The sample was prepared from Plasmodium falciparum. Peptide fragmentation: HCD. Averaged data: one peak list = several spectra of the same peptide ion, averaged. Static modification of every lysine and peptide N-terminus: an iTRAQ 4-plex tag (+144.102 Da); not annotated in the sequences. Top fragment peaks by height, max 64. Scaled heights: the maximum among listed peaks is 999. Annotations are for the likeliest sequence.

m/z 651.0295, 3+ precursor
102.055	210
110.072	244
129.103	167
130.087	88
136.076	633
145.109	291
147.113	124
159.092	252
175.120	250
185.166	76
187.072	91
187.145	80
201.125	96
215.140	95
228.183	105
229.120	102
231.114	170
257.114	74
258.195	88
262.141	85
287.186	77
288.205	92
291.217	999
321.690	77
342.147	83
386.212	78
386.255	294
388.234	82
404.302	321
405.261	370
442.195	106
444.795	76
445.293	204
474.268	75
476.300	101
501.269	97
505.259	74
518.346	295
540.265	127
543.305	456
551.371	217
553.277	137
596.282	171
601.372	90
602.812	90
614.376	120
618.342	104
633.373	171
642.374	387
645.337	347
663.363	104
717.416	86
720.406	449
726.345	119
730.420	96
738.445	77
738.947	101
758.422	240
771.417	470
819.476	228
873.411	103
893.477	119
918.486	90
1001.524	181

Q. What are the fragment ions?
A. {"imm E": 102.055, "whole tag": 145.109, "y1": 291.217, "y2-NH3": 388.234, "y2": 405.261, "y3": 518.346, "b5": 543.305, "a6": 614.376, "y4": 633.373, "b6": 642.374, "y5": 720.406, "b7": 771.417, "y6": 819.476, "b8": 918.486, "b9-H2O": 1001.524}

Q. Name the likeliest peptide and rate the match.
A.
1) GGIGNVEFTLVSDINK (confidence 99%)

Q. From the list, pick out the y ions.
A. y1, y2, y3, y4, y5 and y6.